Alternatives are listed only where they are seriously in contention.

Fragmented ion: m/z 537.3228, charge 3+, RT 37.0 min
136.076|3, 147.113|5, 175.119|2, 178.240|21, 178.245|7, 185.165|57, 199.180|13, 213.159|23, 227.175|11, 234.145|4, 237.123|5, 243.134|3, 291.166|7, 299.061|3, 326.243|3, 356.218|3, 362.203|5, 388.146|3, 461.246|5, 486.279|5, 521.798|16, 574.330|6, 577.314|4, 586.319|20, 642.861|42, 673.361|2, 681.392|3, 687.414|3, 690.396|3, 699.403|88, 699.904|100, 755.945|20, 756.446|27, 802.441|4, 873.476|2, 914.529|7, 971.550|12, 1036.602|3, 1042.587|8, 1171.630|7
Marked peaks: 699.904 -> y14++ isotope, 699.403 -> y14++, 185.165 -> a2, 642.861 -> y13++, 756.446 -> y15++ isotope, 213.159 -> b2, 755.945 -> y15++, 586.319 -> y12++, 521.798 -> y11++, 199.180 -> internal LL-CO, 971.550 -> y10, 227.175 -> internal LL, 1042.587 -> y11, 914.529 -> y9, 1171.630 -> y12, 291.166 -> y3, 486.279 -> y10++, 362.203 -> y4, 147.113 -> y1, 577.314 -> y12-H2O++, 234.145 -> y2, 1036.602 -> b10, 243.134 -> internal LE, 690.396 -> y14-H2O++, 356.218 -> internal LLE, 326.243 -> b3
Top candidate: VLLLEAGPKDVLAGSK
Estimated confidence: 0.99
Mods: none | Formula: C73H128N18O22 | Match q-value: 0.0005 | Protein: Choline dehydrogenase, mitochondrial (CHDH, Q8NE62) | Taxon: Homo sapiens | Observed mass: 1608.947 Da

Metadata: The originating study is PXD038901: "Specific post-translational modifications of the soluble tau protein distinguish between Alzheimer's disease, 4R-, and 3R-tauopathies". The sample originates from Homo sapiens. Experimental condition: material: post mortem brain cortex. Cleavage enzyme: trypsin. Peptides were fragmented with HCD and the spectra were recorded on Orbitrap Fusion Lumos.